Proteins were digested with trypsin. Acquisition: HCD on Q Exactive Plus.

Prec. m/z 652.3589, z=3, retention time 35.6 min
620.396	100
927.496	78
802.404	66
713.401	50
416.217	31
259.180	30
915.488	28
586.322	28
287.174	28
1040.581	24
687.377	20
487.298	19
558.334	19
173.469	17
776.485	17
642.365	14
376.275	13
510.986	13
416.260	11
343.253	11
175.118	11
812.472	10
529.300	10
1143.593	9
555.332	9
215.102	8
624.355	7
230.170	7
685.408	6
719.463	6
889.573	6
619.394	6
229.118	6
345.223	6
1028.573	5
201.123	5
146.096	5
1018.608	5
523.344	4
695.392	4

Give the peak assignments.
175.12 [y1], 201.12 [int DL-CO], 215.10 [int VD], 229.12 [int DL], 230.17 [tag ion], 343.25 [b1], 345.22 [y3], 416.26 [y4], 487.30 [y5], 555.33 [b3], 558.33 [y6], 624.36 [b4-H2O], 642.37 [b4], 685.41 [a5], 687.38 [y7], 695.39 [b5-H2O], 713.40 [b5], 802.40 [y8], 812.47 [b6], 915.49 [y9], 927.50 [b7], 1028.57 [y10], 1040.58 [b8], 1143.59 [y11]

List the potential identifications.
* (+229.16)-LPDSAVDLIDEAAAAVR (secure, 99%)

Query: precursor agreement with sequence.
A theoretical m/z of 652.3597 puts the error at -1.3 ppm.